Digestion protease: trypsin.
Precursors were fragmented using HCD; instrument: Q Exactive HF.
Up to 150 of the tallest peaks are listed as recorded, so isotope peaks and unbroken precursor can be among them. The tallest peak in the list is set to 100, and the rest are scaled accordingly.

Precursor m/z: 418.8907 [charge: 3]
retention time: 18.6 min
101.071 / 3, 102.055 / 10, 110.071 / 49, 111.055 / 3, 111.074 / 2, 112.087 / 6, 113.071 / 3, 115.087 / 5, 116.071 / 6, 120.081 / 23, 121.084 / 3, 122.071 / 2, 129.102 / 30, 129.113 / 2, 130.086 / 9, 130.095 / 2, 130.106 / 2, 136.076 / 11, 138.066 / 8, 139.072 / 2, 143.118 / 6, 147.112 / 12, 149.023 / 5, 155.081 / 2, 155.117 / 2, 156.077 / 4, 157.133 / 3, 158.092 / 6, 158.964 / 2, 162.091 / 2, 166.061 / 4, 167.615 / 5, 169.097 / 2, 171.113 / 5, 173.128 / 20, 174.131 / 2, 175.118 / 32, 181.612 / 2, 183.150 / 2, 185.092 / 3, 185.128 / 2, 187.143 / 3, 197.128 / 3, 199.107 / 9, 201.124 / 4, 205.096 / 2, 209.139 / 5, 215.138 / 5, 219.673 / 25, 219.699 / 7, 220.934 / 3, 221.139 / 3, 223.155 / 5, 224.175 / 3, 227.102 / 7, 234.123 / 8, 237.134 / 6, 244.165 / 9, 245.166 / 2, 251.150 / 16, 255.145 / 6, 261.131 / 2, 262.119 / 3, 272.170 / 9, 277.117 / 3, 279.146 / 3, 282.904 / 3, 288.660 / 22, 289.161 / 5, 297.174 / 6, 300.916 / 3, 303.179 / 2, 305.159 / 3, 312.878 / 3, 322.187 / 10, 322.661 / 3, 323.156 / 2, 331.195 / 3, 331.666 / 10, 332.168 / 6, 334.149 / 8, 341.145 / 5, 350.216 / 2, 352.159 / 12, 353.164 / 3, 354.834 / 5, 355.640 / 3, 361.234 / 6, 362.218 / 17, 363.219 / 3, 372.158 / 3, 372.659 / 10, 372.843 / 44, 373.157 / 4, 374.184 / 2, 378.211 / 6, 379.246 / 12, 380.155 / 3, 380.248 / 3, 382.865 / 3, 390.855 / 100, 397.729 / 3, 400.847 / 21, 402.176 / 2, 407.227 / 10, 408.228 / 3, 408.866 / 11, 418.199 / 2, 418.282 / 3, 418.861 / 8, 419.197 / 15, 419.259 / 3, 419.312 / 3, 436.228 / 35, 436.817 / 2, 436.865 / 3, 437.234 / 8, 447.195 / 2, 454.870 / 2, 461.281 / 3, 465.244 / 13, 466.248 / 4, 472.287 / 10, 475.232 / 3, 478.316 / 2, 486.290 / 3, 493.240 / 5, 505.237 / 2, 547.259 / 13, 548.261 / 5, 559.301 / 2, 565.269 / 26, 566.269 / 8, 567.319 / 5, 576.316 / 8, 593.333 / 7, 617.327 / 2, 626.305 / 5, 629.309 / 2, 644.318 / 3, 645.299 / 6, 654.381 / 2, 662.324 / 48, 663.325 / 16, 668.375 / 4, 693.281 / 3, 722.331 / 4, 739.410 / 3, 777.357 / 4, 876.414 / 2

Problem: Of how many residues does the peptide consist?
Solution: Number of residues: 10.

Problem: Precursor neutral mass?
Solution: 1253.650 Da [(m/z − 1.00728) × 3].

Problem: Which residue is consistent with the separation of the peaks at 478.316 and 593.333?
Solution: The observed gap, 115.017, agrees with the residue mass of aspartate (D), 115.027.

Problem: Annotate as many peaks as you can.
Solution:
| m/z | ion |
|---|---|
| 175.118 | y1 +R |
| 322.187 | y2 +F |
| 436.228 | y3 +N |
| 565.269 | y4 +E |
| 662.324 | y5 +P |
| 331.666 | y5²⁺ |
| 777.357 | y6 +D |
| 876.414 | y7 +V |
| 379.246 | b3 +KLH |
| 478.316 | b4 +V |
| 593.333 | b5 +D |
| 297.174 | b5²⁺ |
| 158.092 | y1-NH3 |
| 305.159 | y2-NH3 |
| 547.259 | y4-H2O |
| 644.318 | y5-H2O |
| 645.299 | y5-NH3 |
| 322.661 | y5-H2O²⁺ |
| 323.156 | y5-NH3²⁺ |
| 224.175 | b2-H2O |
| 361.234 | b3-H2O |
| 362.218 | b3-NH3 |
| 181.612 | b3-NH3²⁺ |
| 461.281 | b4-NH3 |
| 576.316 | b5-NH3 |
| 288.660 | b5-NH3²⁺ |
| 341.145 | PEN internal |
| 350.216 | LHV internal |
| 352.159 | HVD internal |
| 465.244 | LHVD internal |
| 102.055 | immonium E |
| 110.071 | immonium H |
| 112.087 | immonium R-NH3 |
| 120.081 | immonium F |
| 129.113 | immonium R |
| 111.074 | immonium H 13C |
| 121.084 | immonium F 13C |
| 289.161 | b5-NH3²⁺ 13C |
| 332.168 | y5²⁺ 13C |
| 353.164 | HVD internal 13C |
| 363.219 | b3-NH3 13C |
| 380.248 | b3 13C |
| 437.234 | y3 13C |
| 466.248 | LHVD internal 13C |
| 548.261 | y4-H2O 13C |
| 566.269 | y4 13C |
| 663.325 | y5 13C |

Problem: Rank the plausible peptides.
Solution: KLHVDPENFR, confident, 99%

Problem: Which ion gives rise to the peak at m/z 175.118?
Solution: Peak m/z 175.118 -> y1: the last residue (R), charge 1+.

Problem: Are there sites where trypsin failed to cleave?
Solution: The enzyme failed to cut after K1, giving a count of 1.

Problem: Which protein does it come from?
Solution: Hemoglobin fetal subunit beta (P02081, Bos taurus), residues 94 to 103.